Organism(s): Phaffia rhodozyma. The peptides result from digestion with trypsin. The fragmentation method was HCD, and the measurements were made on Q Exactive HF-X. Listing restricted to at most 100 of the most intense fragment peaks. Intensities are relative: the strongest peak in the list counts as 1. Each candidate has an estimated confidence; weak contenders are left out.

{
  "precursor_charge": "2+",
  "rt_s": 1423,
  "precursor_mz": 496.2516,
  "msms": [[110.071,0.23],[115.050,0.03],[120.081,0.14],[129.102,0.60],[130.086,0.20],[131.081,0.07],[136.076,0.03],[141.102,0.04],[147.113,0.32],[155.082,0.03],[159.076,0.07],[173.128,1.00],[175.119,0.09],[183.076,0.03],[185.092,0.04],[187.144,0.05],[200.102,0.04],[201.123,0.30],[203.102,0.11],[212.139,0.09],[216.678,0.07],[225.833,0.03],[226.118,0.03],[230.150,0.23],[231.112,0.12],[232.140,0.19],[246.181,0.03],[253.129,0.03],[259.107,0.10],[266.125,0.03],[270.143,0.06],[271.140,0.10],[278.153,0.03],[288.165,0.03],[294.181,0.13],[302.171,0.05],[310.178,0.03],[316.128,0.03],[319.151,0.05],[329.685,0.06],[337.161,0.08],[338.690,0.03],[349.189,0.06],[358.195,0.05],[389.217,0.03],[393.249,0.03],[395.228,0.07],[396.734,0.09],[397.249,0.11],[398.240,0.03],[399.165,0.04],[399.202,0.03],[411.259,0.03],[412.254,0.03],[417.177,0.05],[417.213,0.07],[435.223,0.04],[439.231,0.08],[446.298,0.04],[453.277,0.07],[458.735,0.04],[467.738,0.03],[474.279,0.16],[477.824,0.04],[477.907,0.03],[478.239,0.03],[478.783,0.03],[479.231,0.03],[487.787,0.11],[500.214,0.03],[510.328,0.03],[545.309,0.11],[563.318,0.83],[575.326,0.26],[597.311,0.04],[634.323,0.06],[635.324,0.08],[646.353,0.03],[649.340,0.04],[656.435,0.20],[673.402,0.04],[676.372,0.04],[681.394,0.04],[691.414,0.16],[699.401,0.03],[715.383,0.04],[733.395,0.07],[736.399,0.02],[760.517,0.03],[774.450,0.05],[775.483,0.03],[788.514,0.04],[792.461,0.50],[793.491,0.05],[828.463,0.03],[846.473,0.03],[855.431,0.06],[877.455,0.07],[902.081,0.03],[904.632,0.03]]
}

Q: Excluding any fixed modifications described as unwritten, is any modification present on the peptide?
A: Yes. Modification(s): cyclisation to pyroglutamate on the N-terminus and a diglycine remnant of ubiquitin on K6.

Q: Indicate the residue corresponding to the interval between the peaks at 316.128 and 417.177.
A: The spacing of 101.049 matches threonine (T), whose residue mass is 101.048.

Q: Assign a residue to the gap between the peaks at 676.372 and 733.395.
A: Measured gap 57.023 versus residue mass 57.021: a match to glycine (G).

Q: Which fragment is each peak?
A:
ion	m/z
y1+ +R	175.119
y2+ +G	232.140
y3+ +K[GG]	474.279
y4+ +T	575.326
y4++	288.165
y5+ +T	676.372
y5++	338.690
y6+ +G	733.395
b2+ +[Gln->pyro-Glu]-QF	259.107
b3+ +G	316.128
b4+ +T	417.177
y5-H2O++	329.685
y6-H2O+	715.383
y6-H2O++	358.195
b4-H2O+	399.165
b5-H2O+	500.214
a2+	231.112
imm. F	120.081

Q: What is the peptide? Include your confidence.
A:
* [Gln->pyro-Glu]-QFGTTK[GG]GR (secure, 99%)
Probable second peptide in the scan: SLTKPATFK, 2+, precursor 496.79. Ions: y1+ 147.113, b2+ 201.123, y2+ 294.181, b3+ 302.171, y3+ 395.228, y5+ 563.318, y6+ 691.414, b7+ 699.401, y7+ 792.461, b8+ 846.473